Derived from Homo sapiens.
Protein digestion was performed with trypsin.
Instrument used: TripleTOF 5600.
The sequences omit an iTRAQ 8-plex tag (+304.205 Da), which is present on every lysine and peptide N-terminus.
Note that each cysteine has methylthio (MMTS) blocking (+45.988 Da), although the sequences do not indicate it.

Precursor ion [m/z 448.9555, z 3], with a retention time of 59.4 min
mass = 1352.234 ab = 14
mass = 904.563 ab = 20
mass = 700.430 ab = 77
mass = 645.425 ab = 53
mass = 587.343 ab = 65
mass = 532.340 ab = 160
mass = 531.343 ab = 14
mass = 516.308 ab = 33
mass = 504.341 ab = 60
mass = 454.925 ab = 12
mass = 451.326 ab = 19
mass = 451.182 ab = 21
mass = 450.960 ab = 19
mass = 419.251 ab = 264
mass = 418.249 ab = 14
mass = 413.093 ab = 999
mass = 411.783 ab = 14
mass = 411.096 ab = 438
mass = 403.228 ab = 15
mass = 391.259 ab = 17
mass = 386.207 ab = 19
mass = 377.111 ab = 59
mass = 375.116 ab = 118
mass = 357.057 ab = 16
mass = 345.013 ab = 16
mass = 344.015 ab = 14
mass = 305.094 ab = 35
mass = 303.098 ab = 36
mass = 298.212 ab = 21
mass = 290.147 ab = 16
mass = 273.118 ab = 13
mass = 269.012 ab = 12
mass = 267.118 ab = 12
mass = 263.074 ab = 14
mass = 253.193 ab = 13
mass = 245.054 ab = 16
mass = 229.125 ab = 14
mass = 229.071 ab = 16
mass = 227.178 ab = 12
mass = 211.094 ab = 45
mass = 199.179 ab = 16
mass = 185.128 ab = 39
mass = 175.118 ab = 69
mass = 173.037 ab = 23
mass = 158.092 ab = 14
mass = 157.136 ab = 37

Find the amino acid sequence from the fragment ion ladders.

In neutral form, the 3+ precursor at m/z 448.9555 has a mass of 1343.845 Da.

y series, C-terminal end first, starting from the mass of water plus a proton (19.018):
y1 175.118: +156.100 = R
y2 290.147: +115.029 = D
y3 403.228: +113.081 = L/I
y4 516.308: +113.080 = L/I
y5 587.343: +71.035 = A
y6 700.430: +113.087 = L/I
From the end of the y ladder to the whole peptide (MH+): 644.42 = an unassigned stretch

The b ladder begins at 1.007 (a proton) and is read from the N-terminus:
b1 419.251: +418.244 = N with the terminal +304.21
b2 532.340: +113.089 = L/I
b3 645.425: +113.085 = L/I

Spectrum assigned to NIIIALIDR (calc. 1343.844 Da). The masses do not tell L from I, so that choice is not read from the ladders.

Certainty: 0.99
Interpreted peaks: 419.251 (b1); 532.340 (b2); 700.430 (y6); 175.118 (y1); 587.343 (y5); 504.341 (a2); 645.425 (b3); 516.308 (y4); 298.212 (internal IIA); 386.207 (y3-NH3); 391.259 (a1); 290.147 (y2); 403.228 (y3); 158.092 (y1-NH3); 273.118 (y2-NH3)